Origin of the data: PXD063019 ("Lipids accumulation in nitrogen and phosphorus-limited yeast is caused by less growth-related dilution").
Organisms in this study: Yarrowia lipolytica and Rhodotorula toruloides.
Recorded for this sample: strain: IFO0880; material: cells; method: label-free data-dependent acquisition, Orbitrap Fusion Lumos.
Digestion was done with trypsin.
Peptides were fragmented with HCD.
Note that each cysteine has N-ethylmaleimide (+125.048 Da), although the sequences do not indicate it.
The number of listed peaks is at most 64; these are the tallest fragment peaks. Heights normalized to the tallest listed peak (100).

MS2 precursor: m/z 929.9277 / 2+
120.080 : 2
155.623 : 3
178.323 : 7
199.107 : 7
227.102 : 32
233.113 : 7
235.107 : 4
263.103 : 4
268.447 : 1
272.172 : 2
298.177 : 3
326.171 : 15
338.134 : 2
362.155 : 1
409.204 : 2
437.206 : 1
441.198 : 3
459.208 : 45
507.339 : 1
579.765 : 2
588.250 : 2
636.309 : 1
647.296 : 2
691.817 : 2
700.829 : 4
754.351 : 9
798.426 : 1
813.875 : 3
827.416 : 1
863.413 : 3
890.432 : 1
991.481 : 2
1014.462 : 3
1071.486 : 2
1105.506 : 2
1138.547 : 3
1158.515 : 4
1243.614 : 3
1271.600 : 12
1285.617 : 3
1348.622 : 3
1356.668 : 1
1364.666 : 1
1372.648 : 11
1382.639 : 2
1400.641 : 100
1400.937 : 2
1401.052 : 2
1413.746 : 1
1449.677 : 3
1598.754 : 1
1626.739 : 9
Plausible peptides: {"DFFTSRPYGSLEPEVD": "firm"}
Modified residues: none; Molecular formula: C84H119N19O29; Precursor error: -0.7 ppm; Matched intensity: 87%; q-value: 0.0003; Stretches of unproven order: D1-F2, S5-R6, P7-Y8
Annotated peaks: 120.080 [Imm-F], 199.107 [internal EP-CO], 227.102 [internal EP], 233.113 [y2], 235.107 [a2], 263.103 [b2], 326.171 [internal PEV], 362.155 [y3], 441.198 [y4-H2O], 459.208 [y4], 579.765 [b10^2], 588.250 [y5], 636.309 [b11^2], 691.817 [b12-H2O^2], 700.829 [b12^2], 754.351 [b6], 813.875 [b14^2], 863.413 [b15^2], 1014.462 [b8], 1071.486 [b9], 1105.506 [y10], 1158.515 [b10], 1243.614 [y11-H2O], 1271.600 [b11], 1348.622 [y12], 1372.648 [a12], 1382.639 [b12-H2O], 1400.641 [b12], 1449.677 [y13], 1598.754 [a14], 1626.739 [b14]